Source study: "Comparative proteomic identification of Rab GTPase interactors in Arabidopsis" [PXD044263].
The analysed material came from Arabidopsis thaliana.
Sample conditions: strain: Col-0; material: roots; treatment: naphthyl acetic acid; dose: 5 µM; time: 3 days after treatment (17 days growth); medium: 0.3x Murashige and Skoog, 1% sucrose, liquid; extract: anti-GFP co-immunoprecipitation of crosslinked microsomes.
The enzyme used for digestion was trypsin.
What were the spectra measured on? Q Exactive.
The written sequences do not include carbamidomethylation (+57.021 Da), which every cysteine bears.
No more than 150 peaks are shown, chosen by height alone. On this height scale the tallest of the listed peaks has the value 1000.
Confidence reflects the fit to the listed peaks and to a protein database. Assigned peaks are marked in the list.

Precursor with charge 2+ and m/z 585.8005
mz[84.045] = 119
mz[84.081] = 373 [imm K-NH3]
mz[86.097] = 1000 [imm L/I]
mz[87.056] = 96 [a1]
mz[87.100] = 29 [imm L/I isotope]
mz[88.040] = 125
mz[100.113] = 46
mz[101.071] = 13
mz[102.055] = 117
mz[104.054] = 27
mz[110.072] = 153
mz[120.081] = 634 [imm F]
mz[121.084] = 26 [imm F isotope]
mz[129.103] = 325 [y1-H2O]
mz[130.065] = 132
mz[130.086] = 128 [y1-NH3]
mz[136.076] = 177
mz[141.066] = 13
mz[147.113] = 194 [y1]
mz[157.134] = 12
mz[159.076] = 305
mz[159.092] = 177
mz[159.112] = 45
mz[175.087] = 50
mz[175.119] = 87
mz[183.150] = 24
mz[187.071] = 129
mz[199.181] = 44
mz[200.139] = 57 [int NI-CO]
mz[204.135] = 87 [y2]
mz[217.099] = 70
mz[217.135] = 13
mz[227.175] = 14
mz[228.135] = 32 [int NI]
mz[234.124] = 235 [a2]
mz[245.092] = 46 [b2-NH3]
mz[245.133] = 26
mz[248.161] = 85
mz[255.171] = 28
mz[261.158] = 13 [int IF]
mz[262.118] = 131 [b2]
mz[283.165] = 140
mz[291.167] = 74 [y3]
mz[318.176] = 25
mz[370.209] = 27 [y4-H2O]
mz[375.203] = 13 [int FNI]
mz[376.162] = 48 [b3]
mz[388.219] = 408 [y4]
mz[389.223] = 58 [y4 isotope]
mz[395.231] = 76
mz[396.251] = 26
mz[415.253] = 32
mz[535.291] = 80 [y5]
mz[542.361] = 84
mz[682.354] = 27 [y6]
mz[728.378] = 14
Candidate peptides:
1) NFNIFFPSGK	almost certain, 99%
Modifications: none | Calculated monoisotopic mass: 1169.5869 Da | Precursor mass error: -0.4 ppm | Matched intensity: 63%